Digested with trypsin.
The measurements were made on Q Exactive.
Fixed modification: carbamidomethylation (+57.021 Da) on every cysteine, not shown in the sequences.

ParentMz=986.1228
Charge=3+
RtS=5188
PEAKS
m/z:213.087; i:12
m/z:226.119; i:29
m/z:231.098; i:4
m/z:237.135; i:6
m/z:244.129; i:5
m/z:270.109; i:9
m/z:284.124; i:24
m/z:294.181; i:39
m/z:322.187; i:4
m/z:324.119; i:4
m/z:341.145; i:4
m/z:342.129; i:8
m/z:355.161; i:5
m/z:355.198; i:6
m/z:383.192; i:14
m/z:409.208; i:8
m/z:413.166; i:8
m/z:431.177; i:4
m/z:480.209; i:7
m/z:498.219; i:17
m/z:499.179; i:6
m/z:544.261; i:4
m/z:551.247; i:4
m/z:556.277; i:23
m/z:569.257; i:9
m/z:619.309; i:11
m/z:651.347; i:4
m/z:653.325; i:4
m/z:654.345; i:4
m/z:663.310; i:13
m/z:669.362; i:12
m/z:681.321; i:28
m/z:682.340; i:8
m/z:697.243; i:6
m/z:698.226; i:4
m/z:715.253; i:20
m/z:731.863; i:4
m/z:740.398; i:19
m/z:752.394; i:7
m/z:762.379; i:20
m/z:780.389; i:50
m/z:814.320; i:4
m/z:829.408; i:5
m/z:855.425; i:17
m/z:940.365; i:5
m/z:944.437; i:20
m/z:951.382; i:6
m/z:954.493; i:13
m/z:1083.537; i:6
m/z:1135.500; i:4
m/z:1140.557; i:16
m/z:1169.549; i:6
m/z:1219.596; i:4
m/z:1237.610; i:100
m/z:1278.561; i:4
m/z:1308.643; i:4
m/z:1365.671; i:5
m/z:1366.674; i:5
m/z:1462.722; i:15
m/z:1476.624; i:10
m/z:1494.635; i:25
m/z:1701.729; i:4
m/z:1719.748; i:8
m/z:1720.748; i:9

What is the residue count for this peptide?
Residue count: 28.

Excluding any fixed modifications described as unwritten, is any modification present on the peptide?
Modifications to report: none.

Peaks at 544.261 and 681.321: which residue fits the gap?
With a residue mass of 137.059, histidine (H) matches the gap of 137.060.

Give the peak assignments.
b2-18 213.087; int(PGA) 226.119; b2 231.098; int(HV) 237.135; int(DPG) 270.109; int(PGE) 284.124; y2 294.181; int(AIH) 322.187; int(DPGA) 341.145; b3-18 342.129; int(APGE) 355.161; int(PGEV) 383.192; y3 409.208; b4-18 413.166; b4 431.177; int(PGEVD) 498.219; int(PDNGD) 499.179; b5 544.261; y4 556.277; int(PGEVDA) 569.257; y11(2+) 619.309; y5-18 651.347; a6 653.325; b6-18 663.310; y5 669.362; b6 681.321; y14(2+) 731.863; y6 740.398; a7 752.394; b7-18 762.379; b7 780.389; y7 855.425; y8 954.493; y9 1083.537; b23-18(2+) 1135.500; y10 1140.557; y11-18 1219.596; y11 1237.610; b12 1278.561; y12 1308.643; y13 1365.671; y13 M+1 1366.674; y14 1462.722; b14-18 1476.624; b14 1494.635; b17-18 1701.729; b17 1719.748; b17 M+1 1720.748

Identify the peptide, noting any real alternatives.
ETEAIHVPDNGDTDPGAPGEVDAIFDFK
Confidence: very high, 99%